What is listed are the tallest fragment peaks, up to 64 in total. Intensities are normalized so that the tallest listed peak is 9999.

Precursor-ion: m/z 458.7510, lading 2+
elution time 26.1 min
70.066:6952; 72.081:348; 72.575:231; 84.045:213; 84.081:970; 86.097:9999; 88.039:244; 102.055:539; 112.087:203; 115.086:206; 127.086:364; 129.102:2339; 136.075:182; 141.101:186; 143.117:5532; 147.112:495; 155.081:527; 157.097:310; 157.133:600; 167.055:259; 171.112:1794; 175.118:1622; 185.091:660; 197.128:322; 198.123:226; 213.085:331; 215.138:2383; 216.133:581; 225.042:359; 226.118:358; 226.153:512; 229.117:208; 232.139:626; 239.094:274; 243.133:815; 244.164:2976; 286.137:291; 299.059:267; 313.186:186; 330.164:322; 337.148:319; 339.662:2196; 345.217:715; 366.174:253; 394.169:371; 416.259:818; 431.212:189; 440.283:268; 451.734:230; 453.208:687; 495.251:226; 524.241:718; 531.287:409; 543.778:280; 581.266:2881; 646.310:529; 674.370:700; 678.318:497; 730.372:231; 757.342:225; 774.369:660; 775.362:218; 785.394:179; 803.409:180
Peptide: LETDLTPK
Posterior probability: 99%
Alternatives: -
Mods: none
Theoretical neutral mass: 915.4913 Da
Precursor mass error: -4.2 ppm
Cleavages seen: 4 of 7
Species: Nitrospira moscoviensis
Neutral mass: 915.487 Da
Order taken from the database: T3-T6
Annotation: 86.097 immonium L/I, 70.066 immonium P, 244.164 y2, 215.138 a2, 129.102 y1-H2O, 84.081 immonium K-NH3, 243.133 b2, 674.370 y6, 102.055 immonium E, 226.153 y2-H2O, 147.112 y1, 330.164 int(TDL), 440.283 y4-H2O, 88.039 immonium D, 84.045 immonium E-H2O, 229.117 int(DL), 431.212 int(TDLT), 803.409 y7, 785.394 y7-H2O
Looks chimeric with: GLDPSKQDDAIGR [z=3] - 171.112 b2, 175.118 y1, 232.139 y2, 286.137 b3, 416.259 y4, 531.287 y5, 646.310 y6, 774.369 y7

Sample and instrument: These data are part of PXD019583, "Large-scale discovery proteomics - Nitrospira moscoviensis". The sample material stems from Nitrospira moscoviensis. Recorded for this sample: run type: fraction series; strain: M-1; genome: NZ_CP011801.1; material: cells; medium: NOB mineral salts medium with nitrite; setting: membrane bioreactor, steady state; extract: soluble protein fraction, high pH reversed-phase fractionated; fraction: high pH fraction 2. The protease used was trypsin. The data come from Q Exactive.